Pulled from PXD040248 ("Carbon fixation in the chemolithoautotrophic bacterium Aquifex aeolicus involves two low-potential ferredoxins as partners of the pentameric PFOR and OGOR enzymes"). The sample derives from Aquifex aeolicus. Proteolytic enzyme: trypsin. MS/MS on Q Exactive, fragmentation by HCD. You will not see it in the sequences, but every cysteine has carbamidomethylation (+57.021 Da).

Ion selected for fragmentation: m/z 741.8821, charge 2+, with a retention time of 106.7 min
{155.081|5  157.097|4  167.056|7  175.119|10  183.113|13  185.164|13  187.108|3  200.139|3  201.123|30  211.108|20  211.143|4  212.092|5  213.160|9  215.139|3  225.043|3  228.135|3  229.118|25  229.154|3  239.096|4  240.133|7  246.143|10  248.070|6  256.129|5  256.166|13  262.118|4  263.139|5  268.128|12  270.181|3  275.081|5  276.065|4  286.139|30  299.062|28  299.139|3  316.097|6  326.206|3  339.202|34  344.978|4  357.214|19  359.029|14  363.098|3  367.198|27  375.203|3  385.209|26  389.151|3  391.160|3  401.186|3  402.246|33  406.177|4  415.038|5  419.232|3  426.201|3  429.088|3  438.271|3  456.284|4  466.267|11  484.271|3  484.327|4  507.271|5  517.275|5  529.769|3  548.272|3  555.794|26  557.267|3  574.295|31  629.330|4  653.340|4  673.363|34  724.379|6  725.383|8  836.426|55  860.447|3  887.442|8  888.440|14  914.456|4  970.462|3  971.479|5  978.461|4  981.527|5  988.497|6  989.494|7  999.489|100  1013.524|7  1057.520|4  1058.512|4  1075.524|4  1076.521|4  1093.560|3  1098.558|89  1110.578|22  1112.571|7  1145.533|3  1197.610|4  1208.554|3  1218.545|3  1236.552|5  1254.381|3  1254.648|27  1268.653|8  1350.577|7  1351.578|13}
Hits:
1. EVGVVYYVGDGVAR | very high, 99%
Modified residues: none
Explained intensity: 58%
From protein: ATP synthase subunit alpha (atpA, O66907)
Position in protein: 28-41
Taxon: Aquifex aeolicus
Cleavage: one end was not made by the enzyme
Residues the ladder does not order: E1-V2, G11-A13
Assignments:
mz,ion
999.489,y9+
1098.558,y10+
836.426,y8+
673.363,y7+
402.246,y4+
574.295,y6+
286.139,b3+
201.123,a2+
367.198,b4-H2O+
1254.648,y12+
385.209,b4+
229.118,b2+
211.108,b2-H2O+
357.214,a4+
256.166,int(VGV)
268.128,b3-H2O+
466.267,b5-H2O+
175.119,y1+
517.275,y5+
263.139,int(VY)
629.330,b6-H2O+
157.097,int(VG)
456.284,a5+
484.271,b5+
426.201,int(VYY)
228.135,int(GVA)
419.232,int(GVVY)
557.267,y6-NH3+